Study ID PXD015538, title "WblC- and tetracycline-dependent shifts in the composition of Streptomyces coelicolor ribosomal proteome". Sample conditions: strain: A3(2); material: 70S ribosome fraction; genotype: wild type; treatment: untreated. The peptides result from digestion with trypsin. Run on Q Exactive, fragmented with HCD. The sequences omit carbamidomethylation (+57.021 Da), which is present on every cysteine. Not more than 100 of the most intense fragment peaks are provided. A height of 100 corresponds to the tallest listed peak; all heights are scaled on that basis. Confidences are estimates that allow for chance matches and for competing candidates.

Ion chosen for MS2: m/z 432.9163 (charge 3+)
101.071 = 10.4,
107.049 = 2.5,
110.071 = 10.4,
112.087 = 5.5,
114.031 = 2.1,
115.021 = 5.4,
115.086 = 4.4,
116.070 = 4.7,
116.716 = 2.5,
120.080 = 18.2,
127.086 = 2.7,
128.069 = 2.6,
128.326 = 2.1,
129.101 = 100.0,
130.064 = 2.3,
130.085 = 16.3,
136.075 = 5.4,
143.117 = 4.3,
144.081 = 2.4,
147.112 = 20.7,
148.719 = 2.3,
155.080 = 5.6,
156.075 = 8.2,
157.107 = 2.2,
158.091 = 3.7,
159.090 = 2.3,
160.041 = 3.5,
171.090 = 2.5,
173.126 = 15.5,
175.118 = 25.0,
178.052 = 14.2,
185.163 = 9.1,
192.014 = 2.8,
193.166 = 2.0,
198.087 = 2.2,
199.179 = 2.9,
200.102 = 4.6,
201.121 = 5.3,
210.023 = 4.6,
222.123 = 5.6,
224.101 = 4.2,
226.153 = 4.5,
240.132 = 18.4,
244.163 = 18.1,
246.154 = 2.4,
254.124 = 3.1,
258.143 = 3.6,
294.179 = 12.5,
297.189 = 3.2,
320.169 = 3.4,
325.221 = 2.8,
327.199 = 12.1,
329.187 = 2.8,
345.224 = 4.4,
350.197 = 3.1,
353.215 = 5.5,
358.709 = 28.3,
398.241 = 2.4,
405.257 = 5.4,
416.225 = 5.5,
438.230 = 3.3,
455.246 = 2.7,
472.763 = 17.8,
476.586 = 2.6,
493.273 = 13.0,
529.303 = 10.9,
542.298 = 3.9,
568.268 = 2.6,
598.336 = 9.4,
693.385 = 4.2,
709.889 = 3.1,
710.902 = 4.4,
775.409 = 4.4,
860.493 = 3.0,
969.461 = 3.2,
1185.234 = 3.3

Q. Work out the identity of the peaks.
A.
175.118 → y(1) +R
246.154 → y(2) +A
345.224 → y(3) +V
358.709 → y(7)++
416.225 → y(8)++ +D
472.763 → y(9)++ +L
529.303 → y(10)++ +I
240.132 → b(2) +[-17.0265]-QK
353.215 → b(3) +I
157.107 → y(1)-H2O
158.091 → y(1)-NH3
598.336 → y(6)-NH3
350.197 → y(7)-NH3++
222.123 → b(2)-H2O
325.221 → a(3)
101.071 → Q immonium
112.087 → R-NH3 immonium

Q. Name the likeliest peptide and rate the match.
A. [-17.0265]-QKILDTGGRVAR (prob. 0.99)

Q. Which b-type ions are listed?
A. b2 and b3.